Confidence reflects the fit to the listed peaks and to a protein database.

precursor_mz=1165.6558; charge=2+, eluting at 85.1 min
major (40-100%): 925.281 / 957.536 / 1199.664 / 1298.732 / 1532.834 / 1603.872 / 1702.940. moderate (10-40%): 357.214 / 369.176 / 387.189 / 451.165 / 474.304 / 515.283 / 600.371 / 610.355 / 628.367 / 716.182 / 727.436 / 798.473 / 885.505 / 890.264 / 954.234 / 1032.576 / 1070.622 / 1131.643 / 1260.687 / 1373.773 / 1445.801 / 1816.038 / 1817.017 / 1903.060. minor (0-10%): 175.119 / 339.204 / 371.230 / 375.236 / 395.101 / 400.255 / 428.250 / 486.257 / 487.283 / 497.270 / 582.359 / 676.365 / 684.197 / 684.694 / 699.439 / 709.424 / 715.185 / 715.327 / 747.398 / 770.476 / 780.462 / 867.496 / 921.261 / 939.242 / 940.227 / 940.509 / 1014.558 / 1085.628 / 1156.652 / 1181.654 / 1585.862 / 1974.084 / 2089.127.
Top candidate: KLN(+0.98)ASIVASFVELPLASDVSLR, confident
PTMs: deamidation on N3
Calculated mass: 2329.2893 Da
Precursor mass error: +3.3 ppm
From protein: Endoglin (Eng, A0A8C2MBV1)
Protein positions: 315-336
Precursor neutral mass: 2329.297 Da
Peak labels:
mz,ion
175.119,y(1)
339.204,b(3)-H2O
357.214,b(3)
371.230,internal-ASIV
375.236,y(3)
387.189,internal-LN(+0.98)AS
400.255,a(4)
428.250,b(4)
474.304,y(4)
497.270,b(5)-H2O
515.283,b(5)
600.371,a(6)
610.355,b(6)-H2O
628.367,b(6)
676.365,y(6)
699.439,a(7)
709.424,b(7)-H2O
727.436,b(7)
747.398,y(7)
770.476,a(8)
780.462,b(8)-H2O
798.473,b(8)
867.496,b(9)-H2O
885.505,b(9)
940.509,y(9)-NH3
957.536,y(9)
1014.558,b(10)-H2O
1032.576,b(10)
1070.622,y(10)
1131.643,b(11)
1156.652,parent-H2O^2+
1181.654,y(11)-H2O
1199.664,y(11)
1260.687,b(12)
1298.732,y(12)
1373.773,b(13)
1445.801,y(13)
1532.834,y(14)
1585.862,y(15)-H2O
1603.872,y(15)
1702.940,y(16)
1816.038,y(17)
1903.060,y(18)
1974.084,y(19)
2089.127,y(20)

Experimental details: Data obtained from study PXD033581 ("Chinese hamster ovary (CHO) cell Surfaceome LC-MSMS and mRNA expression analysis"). The sample material stems from Cricetulus griseus. Sample conditions: strain: CHO cells; material: cells; extract: cell surface capture N-glycopeptides (biotin hydrazide, streptavidin, PNGaseF release). Proteins were subjected to digestion with trypsin. Which instrument? Q Exactive HF-X.